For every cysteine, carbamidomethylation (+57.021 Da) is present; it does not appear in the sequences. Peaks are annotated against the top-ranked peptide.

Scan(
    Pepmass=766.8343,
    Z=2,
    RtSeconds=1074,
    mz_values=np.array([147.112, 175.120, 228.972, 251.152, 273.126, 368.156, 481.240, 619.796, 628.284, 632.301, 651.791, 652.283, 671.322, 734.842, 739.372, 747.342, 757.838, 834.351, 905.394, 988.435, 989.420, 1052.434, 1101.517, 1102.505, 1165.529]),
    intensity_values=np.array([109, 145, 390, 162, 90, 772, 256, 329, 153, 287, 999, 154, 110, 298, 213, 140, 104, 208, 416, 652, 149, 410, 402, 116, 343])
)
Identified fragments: 175.120 [y1] | 632.301 [y6] | 834.351 [y8] | 905.394 [y9] | 1052.434 [y10] | 1165.529 [y11] | 651.791 [y12 2+] | 368.156 [b3] | 481.240 [b4] | 628.284 [b5] | 988.435 [y10-CH4SO] | 1101.517 [y11-CH4SO] | 619.796 [y12-CH4SO 2+] | 734.842 [prec-CH4SO 2+] | 757.838 [prec-H2O 2+] | 251.152 [int(HL)]
Interpretation: TEHLM[+15.9949]ASN[+0.9840]SSGPER [very likely]
PTMs: oxidation on M5 and deamidation on N8
Calculated monoisotopic mass: 1531.6573 Da
Precursor error: -2.1 ppm
Cleavages seen: 7 of 13
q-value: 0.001
Order not fixed by the main ion series: T1-E2, S7-N8, S9-E13

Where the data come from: Experimental condition: organism: Metallosphaera javensis; material: whole cells; treatment: none (host monoculture). Digestion protease: trypsin. Spectra from Orbitrap Exploris 480, fragmentation method HCD.